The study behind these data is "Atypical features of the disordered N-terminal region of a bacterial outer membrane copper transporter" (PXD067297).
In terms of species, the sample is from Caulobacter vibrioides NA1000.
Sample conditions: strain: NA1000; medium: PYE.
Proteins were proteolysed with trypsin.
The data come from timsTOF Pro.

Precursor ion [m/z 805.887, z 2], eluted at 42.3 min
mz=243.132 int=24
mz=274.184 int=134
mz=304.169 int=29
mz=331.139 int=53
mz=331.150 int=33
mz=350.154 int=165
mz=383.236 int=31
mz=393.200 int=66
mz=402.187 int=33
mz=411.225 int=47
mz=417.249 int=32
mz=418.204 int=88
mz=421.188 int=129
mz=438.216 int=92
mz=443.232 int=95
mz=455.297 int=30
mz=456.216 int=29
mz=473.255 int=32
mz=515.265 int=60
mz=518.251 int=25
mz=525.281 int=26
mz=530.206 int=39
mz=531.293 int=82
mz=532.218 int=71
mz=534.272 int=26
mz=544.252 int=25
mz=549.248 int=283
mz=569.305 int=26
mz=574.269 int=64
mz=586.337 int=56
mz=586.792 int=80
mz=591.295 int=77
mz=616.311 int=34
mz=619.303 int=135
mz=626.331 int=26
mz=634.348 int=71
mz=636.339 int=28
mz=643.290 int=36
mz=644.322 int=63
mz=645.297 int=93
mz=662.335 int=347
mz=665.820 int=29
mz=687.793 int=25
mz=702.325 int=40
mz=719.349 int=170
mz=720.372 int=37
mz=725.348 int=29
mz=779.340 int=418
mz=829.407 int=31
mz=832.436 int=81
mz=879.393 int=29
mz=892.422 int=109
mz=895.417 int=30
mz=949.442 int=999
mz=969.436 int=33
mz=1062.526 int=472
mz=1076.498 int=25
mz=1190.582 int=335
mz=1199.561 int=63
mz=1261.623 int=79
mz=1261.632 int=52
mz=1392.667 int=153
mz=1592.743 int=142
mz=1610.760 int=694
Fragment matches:
274.184  y2
518.251  y4
619.303  y5
779.340  y6
892.422  y7
949.442  y8
1062.526  y9
1190.582  y10
1261.623  y11
1392.667  y12
350.154  b3
421.188  b4
549.248  b5
662.335  b6
719.349  b7
832.436  b8
586.792  y10-H2O^2
532.218  b5-NH3
644.322  b6-H2O
645.297  b6-NH3
702.325  b7-NH3
1076.498  b10-NH3
1610.760  precursor
Peptide: FAMAQLGLC(cam)TEDVR
Conf.: almost certain
Modifications: carbamidomethylation on C9 | Chemical formula: C68H111N19O22S2 | Theoretical neutral mass: 1609.7592 Da | Intensity explained: 73% | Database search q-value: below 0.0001 | Protein: 4-hydroxy-tetrahydrodipicolinate synthase (dapA, Q9A900) | Species: Caulobacter vibrioides | Neutral mass: 1609.759 Da | Residues whose order the peaks leave open: F1-A2, E11-D12, V13-R14